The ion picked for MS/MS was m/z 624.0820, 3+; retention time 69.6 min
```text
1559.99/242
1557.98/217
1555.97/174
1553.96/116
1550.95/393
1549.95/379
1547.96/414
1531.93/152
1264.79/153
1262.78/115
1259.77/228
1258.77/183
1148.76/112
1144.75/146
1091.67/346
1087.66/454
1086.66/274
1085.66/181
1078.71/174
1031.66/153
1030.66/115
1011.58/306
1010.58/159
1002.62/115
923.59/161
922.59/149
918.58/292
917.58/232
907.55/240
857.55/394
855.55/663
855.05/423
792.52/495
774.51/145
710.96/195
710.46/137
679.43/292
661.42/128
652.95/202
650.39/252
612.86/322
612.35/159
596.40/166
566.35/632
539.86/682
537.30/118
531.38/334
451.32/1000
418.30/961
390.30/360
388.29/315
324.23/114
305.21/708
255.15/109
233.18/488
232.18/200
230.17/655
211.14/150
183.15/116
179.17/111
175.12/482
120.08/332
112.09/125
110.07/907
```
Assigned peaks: [(305.21, "cleaved tag"), (390.30, "a(1)"), (418.30, "b(1)"), (451.32, "y(1)"), (531.38, "b(2)"), (539.86, "b(4)²⁺"), (566.35, "y(2)"), (596.40, "b(5)²⁺"), (652.95, "b(6)²⁺"), (661.42, "y(3)-H2O"), (679.43, "y(3)"), (710.46, "b(7)²⁺"), (710.96, "b(7)²⁺ isotope"), (774.51, "y(4)-H2O"), (792.52, "y(4)"), (907.55, "y(5)"), (1078.71, "b(4)")]
Putative peptide: [+304.2071]-LLK[+304.2071]DLIDK[+304.2071] 0.99
Mods: a TMTpro tag on the N-terminus, a TMTpro tag on K3 and a TMTpro tag on K8 | Mass error: +6.5 ppm | Organism: Mus musculus | Observed mass: 1869.224 Da | Residues whose order the peaks leave open: none

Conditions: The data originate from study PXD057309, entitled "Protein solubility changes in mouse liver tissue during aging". The specimen is from Mus musculus. Sample conditions: run type: fraction series; material: liver; fraction: 15. Protease for the digest: trypsin. Tandem mass spectra were obtained on Orbitrap Exploris 480 by means of HCD fragmentation.